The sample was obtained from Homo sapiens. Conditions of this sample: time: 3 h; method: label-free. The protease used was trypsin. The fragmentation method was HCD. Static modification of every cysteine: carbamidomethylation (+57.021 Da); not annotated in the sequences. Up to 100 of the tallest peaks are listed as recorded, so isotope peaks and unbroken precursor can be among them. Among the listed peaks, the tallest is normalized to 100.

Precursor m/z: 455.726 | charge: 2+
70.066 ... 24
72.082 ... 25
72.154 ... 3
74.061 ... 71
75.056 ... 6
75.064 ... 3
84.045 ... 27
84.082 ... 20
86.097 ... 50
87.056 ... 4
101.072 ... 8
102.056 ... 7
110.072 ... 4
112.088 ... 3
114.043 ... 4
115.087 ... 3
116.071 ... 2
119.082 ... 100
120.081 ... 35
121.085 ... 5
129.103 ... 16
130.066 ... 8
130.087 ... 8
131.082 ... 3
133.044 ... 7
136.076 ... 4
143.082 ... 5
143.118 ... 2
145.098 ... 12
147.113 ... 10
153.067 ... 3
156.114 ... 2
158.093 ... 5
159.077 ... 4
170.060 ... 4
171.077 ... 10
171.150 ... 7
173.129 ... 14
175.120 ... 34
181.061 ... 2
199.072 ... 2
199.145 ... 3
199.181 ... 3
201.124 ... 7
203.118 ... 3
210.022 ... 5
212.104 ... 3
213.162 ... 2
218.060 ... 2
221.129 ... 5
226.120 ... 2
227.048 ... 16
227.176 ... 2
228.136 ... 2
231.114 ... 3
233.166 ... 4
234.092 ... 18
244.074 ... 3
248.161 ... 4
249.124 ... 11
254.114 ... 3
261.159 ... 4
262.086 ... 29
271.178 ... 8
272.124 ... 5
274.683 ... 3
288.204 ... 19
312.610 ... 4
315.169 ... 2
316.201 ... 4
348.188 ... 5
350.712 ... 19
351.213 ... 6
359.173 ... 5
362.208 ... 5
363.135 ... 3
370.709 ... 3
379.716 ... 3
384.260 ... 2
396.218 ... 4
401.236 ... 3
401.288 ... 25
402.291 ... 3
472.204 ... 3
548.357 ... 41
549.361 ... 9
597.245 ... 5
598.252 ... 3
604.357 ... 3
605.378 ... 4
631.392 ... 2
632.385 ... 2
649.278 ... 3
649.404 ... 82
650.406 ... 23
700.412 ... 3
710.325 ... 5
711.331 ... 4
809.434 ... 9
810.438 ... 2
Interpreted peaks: 86.097: Imm-L/I | 112.088: Imm-R-NH3 | 120.081: Imm-F | 121.085: Imm-F iso1 | 133.044: Imm-C(cam) | 158.093: y1-NH3+ | 173.129: a2+ | 175.120: y1+ | 201.124: b2+ | 597.245: y4+ | 598.252: y4+ iso1 | 710.325: y5+ | 711.331: y5+ iso1
First choice: SLLFCDR (75%)
Probable co-eluting peptide: TCTFILR/2 at m/z 455.74, with 262.086: b2+ | 288.204: y2+ | 363.135: b3+ | 401.288: y3+ | 548.357: y4+ | 649.404: y5+ | 809.434: y6+